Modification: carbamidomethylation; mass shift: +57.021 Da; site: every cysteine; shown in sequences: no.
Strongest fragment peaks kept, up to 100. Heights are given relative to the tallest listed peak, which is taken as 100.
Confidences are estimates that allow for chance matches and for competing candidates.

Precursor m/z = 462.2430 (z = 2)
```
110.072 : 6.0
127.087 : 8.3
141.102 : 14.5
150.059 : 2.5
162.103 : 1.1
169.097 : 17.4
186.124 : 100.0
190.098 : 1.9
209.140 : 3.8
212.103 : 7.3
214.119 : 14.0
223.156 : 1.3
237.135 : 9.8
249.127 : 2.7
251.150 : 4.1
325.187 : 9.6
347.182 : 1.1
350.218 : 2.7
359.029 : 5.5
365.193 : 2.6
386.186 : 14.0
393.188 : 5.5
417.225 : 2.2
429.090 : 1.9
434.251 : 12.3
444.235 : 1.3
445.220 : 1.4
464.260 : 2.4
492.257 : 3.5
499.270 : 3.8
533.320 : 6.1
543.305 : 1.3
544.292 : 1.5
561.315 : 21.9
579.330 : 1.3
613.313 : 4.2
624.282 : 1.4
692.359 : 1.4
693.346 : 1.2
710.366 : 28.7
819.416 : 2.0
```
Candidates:
1. NVPNLHVM	high
PTMs: none
Elemental formula: C40H66N12O11S
Theoretical neutral mass: 922.4695 Da
Precursor mass error: +2.1 ppm
Explained intensity: 72%
Backbone bonds with an ion: 6 of 7
Precursor neutral mass: 922.471 Da
Residues the ladder does not order: N1-V2
What each peak is: 110.072: imm(H) | 150.059: y(1) | 186.124: a(2) | 209.140: int HV-CO | 212.103: int PN | 214.119: b(2) | 223.156: int LH-CO | 237.135: int HV | 249.127: y(2) | 251.150: int LH | 325.187: int PNL | 350.218: int LHV | 365.193: int NLH | 386.186: y(3) | 464.260: int NLHV | 499.270: y(4) | 561.315: int PNLHV | 613.313: y(5) | 693.346: y(6)-NH3 | 710.366: y(6)

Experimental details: Sample origin: Homo sapiens. Conditions of this sample: strain: HEK293T; material: cells; method: Q Exactive, data-dependent MS/MS. Fragmentation type: HCD.